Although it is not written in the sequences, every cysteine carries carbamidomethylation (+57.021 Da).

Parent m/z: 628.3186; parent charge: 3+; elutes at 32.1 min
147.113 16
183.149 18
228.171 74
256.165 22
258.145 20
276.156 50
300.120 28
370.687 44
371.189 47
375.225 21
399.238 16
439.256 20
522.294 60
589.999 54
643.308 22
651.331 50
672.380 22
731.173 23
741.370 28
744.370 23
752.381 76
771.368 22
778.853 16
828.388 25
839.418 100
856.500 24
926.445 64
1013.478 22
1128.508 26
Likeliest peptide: VKVGK[GG]EDSSSTEFVEK (prob. 95%); or VK[GG]VGKEDSSSTEFVEK (prob. 5%)
The doubt is over which residue is modified.
Bonds covered: 12 of 15; Taxon: Mus musculus; Measured neutral mass: 1881.934 Da; Order not fixed by the main ion series: V1-K2, G4-E6
What each peak is for the first candidate:
147.113 16 y1
183.149 18 ?
228.171 74 b2
256.165 22 ?
258.145 20 y2-H2O
276.156 50 y2
300.120 28 ?
370.687 44 ?
371.189 47 ?
375.225 21 y3
399.238 16 internal-VGK[GG]
439.256 20 ?
522.294 60 y4
589.999 54 ?
643.308 22 ?
651.331 50 y5
672.380 22 ?
731.173 23 ?
741.370 28 ?
744.370 23 ?
752.381 76 y6
771.368 22 ?
778.853 16 y13++
828.388 25 y14++
839.418 100 y7
856.500 24 ?
926.445 64 y8
1013.478 22 y9
1128.508 26 y10

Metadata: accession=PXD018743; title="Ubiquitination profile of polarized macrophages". Organism(s): Mus musculus. Experimental condition: material: macrophages; treatment: lipopolysaccharide; extract: K-ε-GG ubiquitin remnant peptide enrichment. Digest: trypsin. Measured on Q Exactive (HCD).